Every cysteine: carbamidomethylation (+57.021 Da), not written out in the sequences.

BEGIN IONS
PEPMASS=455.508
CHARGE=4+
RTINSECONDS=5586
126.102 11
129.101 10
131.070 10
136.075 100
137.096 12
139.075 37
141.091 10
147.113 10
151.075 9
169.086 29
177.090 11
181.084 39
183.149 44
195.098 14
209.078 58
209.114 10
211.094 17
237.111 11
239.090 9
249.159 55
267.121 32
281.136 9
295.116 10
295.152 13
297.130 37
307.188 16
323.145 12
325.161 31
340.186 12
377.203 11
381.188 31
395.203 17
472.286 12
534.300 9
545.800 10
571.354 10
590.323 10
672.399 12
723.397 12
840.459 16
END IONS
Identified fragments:
* 147.113 = y1 +K
* 377.203 = y3 +TE
* 840.459 = y7
* 545.800 = y9++ +HI
* 129.101 = y1-H2O
* 249.159 = a2
* 340.186 = int(PLE)
* 136.075 = immonium Y
Candidate: IYPLELHIVHQVTEK 90%
Modifications: none
Molecular formula: C85H135N21O23
Backbone bonds with an ion: 4 of 14
Source protein: Carbonic anhydrase 1 (CAH1, P20507)
Taxon: Chlamydomonas reinhardtii

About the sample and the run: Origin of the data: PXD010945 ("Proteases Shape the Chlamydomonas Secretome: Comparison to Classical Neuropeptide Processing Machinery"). Taxon: Chlamydomonas reinhardtii. Conditions of this sample: material: soluble secretome of mating gametes; extract: SDS-PAGE gel slice, tryptic digest. Proteolysis was carried out with trypsin. The instrument used was Orbitrap Fusion.